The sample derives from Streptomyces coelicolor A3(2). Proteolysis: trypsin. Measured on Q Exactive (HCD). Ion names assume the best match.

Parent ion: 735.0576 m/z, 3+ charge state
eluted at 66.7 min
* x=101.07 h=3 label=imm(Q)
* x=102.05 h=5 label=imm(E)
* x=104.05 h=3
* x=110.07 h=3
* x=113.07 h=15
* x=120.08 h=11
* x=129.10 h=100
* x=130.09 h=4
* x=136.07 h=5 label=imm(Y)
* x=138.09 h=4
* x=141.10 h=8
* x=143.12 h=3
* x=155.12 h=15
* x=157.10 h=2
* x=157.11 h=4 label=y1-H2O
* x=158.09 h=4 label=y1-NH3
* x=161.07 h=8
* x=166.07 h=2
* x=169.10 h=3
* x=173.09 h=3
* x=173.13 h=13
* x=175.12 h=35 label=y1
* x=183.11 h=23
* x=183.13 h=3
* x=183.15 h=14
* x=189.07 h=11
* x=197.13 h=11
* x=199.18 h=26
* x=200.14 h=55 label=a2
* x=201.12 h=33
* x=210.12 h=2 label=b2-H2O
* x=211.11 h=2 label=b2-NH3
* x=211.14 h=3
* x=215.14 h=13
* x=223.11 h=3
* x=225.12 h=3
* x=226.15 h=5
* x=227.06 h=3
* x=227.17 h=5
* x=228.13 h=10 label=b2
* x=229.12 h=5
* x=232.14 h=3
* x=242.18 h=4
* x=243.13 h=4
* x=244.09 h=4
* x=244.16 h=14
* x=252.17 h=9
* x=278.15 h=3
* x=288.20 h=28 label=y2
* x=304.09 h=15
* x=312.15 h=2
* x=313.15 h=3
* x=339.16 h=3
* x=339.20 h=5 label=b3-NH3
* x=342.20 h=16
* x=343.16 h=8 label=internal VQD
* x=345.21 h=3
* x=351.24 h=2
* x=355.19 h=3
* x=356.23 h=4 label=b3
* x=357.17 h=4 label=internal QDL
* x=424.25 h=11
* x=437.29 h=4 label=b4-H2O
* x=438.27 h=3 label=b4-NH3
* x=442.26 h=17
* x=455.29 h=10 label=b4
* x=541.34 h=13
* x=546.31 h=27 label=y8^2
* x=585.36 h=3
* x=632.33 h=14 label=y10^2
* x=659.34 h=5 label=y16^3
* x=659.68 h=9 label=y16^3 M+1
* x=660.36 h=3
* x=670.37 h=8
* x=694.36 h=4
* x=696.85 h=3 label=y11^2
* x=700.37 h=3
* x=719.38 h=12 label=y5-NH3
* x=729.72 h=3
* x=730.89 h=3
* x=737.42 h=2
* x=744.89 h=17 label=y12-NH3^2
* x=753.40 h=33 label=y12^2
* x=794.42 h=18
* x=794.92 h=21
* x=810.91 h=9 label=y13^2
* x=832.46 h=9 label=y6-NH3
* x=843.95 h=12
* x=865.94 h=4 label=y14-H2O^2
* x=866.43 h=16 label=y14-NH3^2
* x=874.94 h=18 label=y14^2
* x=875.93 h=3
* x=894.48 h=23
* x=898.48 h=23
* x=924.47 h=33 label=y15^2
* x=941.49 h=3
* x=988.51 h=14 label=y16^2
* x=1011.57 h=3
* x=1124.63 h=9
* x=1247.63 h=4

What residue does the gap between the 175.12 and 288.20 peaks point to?
Between the peaks lies a gap of 113.08, matching leucine or isoleucine (L/I), for which the residue mass is 113.08.

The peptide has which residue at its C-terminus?
Arginine [R].

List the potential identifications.
NLKVQDLEGDELLYRELR (99%)